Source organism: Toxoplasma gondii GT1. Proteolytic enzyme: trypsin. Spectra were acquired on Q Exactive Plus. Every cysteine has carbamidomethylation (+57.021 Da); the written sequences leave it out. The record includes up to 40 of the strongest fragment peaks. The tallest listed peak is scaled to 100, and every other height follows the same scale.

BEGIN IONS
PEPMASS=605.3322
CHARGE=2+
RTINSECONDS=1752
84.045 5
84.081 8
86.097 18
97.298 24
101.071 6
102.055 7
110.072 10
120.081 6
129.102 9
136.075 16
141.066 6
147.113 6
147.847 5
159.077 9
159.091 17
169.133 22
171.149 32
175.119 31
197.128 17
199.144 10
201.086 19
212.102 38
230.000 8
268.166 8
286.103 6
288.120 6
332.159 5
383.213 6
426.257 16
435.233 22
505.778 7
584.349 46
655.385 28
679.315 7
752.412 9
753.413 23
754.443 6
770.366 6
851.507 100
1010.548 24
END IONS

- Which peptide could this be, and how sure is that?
  ASAEPVAPGAALR
Probability: 0.99
Not ruled out: n/a

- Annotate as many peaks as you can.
  y1+ at 175.12; y6+ at 584.35; y7+ at 655.39; y9+ at 851.51; y9++ at 426.26; b2+ at 159.08; b2-H2O+ at 141.07; b3-H2O+ at 212.10; internal PV-CO at 169.13; internal PV at 197.13; internal AE at 201.09; internal PVA at 268.17; internal SAE at 288.12; Imm-E-H2O at 84.05; Imm-L/I at 86.10; Imm-E at 102.06

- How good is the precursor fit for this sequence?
  Calc. m/z 605.3329, error -1.2 ppm.

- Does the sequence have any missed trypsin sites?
  Missed sites: 0.

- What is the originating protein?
  FHA domain-containing protein (TGGT1_287980, S7VY20), residues 952 to 964.